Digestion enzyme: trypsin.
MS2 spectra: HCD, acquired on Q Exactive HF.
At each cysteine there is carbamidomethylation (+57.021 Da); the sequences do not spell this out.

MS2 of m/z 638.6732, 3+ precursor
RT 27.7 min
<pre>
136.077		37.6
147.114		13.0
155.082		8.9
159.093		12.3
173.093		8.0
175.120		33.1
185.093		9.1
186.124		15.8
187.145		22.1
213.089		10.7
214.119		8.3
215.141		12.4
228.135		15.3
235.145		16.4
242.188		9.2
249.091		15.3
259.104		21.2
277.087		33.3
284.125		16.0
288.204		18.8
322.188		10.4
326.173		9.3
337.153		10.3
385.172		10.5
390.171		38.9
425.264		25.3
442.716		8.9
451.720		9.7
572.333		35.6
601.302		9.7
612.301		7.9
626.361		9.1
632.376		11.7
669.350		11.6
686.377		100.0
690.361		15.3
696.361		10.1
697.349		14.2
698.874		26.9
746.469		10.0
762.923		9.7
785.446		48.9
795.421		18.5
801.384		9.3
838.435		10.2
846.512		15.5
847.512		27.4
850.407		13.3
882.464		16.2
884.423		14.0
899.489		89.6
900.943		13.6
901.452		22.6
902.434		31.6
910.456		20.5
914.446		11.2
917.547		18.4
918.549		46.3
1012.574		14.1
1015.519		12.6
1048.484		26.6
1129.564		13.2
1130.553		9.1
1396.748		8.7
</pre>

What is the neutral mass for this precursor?
Result 1912.998 Da; calc: (m/z − 1.00728) × 3.

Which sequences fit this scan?
  M(+15.99)ELKPGETLNVNFHLR, confident

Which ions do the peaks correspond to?
* 155.082 = int PG
* 175.120 = y1
* 186.124 = int NV-CO
* 187.145 = int TL-CO
* 213.089 = b2-CH4SO
* 214.119 = int NV
* 215.141 = int TL
* 228.135 = int LN
* 242.188 = int LK
* 249.091 = a2
* 277.087 = b2
* 284.125 = int PGE
* 288.204 = y2
* 326.173 = b3-CH4SO
* 385.172 = int PGET
* 390.171 = b3
* 425.264 = y3
* 442.716 = b8-H2O^2+
* 451.720 = b8^2+
* 572.333 = y4
* 612.301 = int PGETLN
* 669.350 = y5-NH3
* 686.377 = y5
* 690.361 = y12-NH3^2+
* 698.874 = y12^2+
* 762.923 = y13^2+
* 785.446 = y6
* 801.384 = b7
* 838.435 = b8-CH4SO
* 882.464 = y7-NH3
* 884.423 = b8-H2O
* 899.489 = y7
* 902.434 = b8
* 1012.574 = y8
* 1015.519 = b9
* 1129.564 = b10
* 1396.748 = y12

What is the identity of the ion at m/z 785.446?
m/z 785.446 is labelled y6, which refers to the last 6 residues (VNFHLR), charge 1+.

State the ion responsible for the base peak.
mz=686.377; ion=y5; description=the last 5 residues (NFHLR), charge 1+